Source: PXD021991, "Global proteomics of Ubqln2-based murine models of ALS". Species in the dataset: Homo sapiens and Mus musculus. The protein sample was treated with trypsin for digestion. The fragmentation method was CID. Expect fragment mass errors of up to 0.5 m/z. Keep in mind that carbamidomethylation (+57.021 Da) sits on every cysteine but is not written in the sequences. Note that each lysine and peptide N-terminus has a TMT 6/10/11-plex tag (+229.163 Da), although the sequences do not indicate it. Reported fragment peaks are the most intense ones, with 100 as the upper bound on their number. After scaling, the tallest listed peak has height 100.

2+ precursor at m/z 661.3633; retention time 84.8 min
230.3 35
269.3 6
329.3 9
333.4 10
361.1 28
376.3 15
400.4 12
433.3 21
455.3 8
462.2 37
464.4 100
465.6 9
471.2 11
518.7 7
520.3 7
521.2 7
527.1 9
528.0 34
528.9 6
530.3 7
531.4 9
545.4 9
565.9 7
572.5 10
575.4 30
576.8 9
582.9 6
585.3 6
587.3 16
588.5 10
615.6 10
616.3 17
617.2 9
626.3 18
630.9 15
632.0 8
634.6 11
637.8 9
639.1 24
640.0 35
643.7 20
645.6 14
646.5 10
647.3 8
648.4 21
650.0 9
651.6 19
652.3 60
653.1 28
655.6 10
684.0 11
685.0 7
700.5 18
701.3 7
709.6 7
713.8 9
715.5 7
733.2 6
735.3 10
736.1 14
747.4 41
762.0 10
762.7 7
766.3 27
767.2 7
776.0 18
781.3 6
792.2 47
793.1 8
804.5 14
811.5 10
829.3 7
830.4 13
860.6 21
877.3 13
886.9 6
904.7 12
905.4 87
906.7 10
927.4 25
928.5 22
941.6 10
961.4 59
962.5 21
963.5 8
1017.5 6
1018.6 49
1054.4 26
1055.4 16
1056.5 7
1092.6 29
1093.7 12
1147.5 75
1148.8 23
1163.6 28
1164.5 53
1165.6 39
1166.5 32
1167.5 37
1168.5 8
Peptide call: MTICGILER
Certainty: secure
Explained intensity: 32%
Bonds covered: 8 of 8
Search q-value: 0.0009
Protein: Exopolyphosphatase PRUNE1 (Prune1, Q8BIW1)
Protein positions: 310-318
Species: Mus musculus
Measured neutral mass: 1320.712 Da
Order taken from the database: none
Fragment assignments:
b6	905.4
b8	1147.5
prec-H2O++	652.3
y8	961.4
b7	1018.6
b5	792.2
y6	747.4
b2	462.2
b3	575.4
b1	361.1
y8 iso1	962.5
y7	860.6
y5	587.3
b4	735.3
b5 iso1	793.1
y4	530.3